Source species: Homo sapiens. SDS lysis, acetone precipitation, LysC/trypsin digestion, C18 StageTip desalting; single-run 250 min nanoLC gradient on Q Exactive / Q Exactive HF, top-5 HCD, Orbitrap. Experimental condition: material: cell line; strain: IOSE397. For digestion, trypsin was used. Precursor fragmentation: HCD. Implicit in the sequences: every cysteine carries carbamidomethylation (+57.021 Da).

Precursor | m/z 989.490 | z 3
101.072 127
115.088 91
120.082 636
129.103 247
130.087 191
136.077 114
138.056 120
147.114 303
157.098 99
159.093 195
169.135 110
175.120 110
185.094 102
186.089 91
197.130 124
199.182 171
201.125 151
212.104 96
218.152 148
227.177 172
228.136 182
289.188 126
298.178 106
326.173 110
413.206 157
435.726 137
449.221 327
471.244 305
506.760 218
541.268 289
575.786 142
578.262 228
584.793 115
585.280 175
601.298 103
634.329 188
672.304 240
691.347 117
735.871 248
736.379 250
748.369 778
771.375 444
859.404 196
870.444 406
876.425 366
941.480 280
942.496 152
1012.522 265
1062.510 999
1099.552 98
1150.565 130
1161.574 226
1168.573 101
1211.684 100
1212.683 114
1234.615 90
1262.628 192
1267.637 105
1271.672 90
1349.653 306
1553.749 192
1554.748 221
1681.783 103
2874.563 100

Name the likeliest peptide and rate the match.
SPLDGAMVVAASSVQGFSTVWQGLECAAK
Match confidence: very strong

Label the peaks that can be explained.
147.11 = y1; 218.15 = y2; 289.19 = y3; 449.22 = y4; 578.26 = y5; 691.35 = y6; 748.37 = y7; 876.43 = y8; 1062.51 = y9; 1161.57 = y10; 1262.63 = y11; 1349.65 = y12; 1553.75 = y14; 185.09 = b2; 298.18 = b3; 413.21 = b4; 541.27 = b6; 672.30 = b7; 771.38 = b8; 870.44 = b9; 941.48 = b10; 1012.52 = b11; 1099.55 = b12; 129.10 = y1-H2O; 130.09 = y1-NH3; 201.13 = y2-NH3; 859.40 = y8-NH3; 1168.57 = b13-H2O; 1267.64 = b14-H2O; 157.10 = a2; 186.09 = int. QG; 228.14 = int. VQ; 326.17 = int. PLD; 101.07 = immonium Q; 120.08 = immonium F; 159.09 = immonium W; 1554.75 = y14 13C

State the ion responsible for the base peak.
Ion y9 is the peak at m/z 1062.510: the last 9 residues (WQGLECAAK), charge 1+.

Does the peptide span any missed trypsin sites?
Count: 0.

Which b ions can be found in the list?
b2, b3, b4, b6, b7, b8, b9, b10, b11 and b12.